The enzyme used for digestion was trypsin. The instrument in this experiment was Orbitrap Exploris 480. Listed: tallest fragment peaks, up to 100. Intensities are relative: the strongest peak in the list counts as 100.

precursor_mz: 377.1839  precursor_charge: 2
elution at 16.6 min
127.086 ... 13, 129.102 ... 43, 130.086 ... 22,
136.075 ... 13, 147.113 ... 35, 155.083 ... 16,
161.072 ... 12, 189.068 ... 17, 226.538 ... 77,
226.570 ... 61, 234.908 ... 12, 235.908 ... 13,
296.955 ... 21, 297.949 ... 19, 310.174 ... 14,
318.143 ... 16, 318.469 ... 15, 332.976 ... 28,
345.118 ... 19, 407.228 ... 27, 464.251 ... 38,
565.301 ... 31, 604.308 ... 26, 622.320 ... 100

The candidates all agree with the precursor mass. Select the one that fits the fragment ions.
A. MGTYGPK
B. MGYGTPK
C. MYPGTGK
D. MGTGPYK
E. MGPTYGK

The answer is D, MGTGPYK. How many b and y ions does each candidate match? 5 for A, 4 for B, 2 for C, 7 for D and 4 for E.

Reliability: very strong
Peak annotations: 147.113 (y(1)), 310.174 (y(2)), 407.228 (y(3)), 464.251 (y(4)), 565.301 (y(5)), 622.320 (y(6)), 189.068 (b(2)), 129.102 (y(1)-H2O), 130.086 (y(1)-NH3), 604.308 (y(6)-H2O), 161.072 (a(2)), 127.086 (int(GP-CO)), 155.083 (int(GP)), 318.143 (int(GPY)), 136.075 (imm. Y)